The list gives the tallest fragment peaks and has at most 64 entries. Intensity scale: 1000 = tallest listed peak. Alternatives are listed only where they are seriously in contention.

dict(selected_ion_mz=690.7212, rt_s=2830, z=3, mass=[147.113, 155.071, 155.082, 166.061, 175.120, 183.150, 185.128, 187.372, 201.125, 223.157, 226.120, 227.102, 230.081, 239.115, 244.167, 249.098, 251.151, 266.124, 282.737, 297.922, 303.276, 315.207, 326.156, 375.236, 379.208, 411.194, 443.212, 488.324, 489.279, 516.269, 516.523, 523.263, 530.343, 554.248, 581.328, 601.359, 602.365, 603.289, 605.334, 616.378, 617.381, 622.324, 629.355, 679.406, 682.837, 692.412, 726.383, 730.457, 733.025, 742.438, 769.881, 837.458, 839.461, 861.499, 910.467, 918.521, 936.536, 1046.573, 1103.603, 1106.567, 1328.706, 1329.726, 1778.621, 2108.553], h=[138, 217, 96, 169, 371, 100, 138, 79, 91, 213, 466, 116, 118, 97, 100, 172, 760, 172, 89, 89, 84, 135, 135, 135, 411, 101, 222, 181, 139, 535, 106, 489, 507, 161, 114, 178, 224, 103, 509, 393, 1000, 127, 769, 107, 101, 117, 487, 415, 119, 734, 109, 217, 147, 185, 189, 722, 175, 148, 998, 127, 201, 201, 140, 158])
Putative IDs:
#1 IHQHILPQGQGMLSGIGRK 0.99
Formula: C90H152N30O24S
Precursor error: +4.9 ppm
Bonds covered: 13 of 18
From protein: Nuclear pore complex protein Nup133 (NUP133, Q8WUM0)
Protein positions: 240-258
Precursor neutral mass: 2069.142 Da
Stretches of unproven order: I1-H2, P7-Q8, G15-R18
Explained peaks: 147.11 y1 | 201.13 internal-LS | 223.16 a2 | 226.12 internal-PQ | 251.15 b2 | 266.12 internal-HQ | 379.21 b3 | 516.27 b4 | 530.34 y5 | 601.36 a5 | 605.33 b11 2+ | 617.38 y6 | 629.36 b5 | 730.46 y7 | 742.44 b6 | 837.46 y16-H2O 2+ | 861.50 y8 | 918.52 y9 | 1046.57 y10 | 1103.60 y11 | 1328.71 y13

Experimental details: The sample was taken from Homo sapiens. Experimental condition: material: cultured colon cancer cells; method: Q Exactive LC-MS/MS. Digestion: trypsin. Method used for fragmentation: HCD.